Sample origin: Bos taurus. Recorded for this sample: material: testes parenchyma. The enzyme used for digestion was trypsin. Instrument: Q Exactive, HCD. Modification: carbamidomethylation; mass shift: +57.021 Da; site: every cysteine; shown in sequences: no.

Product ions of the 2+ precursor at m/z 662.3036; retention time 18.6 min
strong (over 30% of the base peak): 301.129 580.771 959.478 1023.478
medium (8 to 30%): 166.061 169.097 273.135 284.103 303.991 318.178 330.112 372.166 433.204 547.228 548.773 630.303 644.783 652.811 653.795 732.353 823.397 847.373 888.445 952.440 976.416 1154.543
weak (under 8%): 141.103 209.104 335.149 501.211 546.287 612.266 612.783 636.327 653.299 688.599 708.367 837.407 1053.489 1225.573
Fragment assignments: 301.129: b2; 1023.478: y9; 580.771: y10(2+); 959.478: y9-CH4SO; 372.166: b3; 273.135: a2; 630.303: prec-CH4SO(2+); 952.440: y8; 548.773: y10-CH4SO(2+); 823.397: y7; 653.795: prec-NH3(2+); 888.445: y8-CH4SO; 653.299: prec-H2O(2+); 501.211: b4; 209.104: int. HA
Proposed peptides:
1) YHAESLQNM[+15.9949]SK: 90%
Elemental formula: C55H86N16O20S | Theoretical neutral mass: 1322.5925 Da | Matched intensity: 57% | Bond coverage: 4 of 10 | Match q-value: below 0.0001 | Measured neutral mass: 1322.593 Da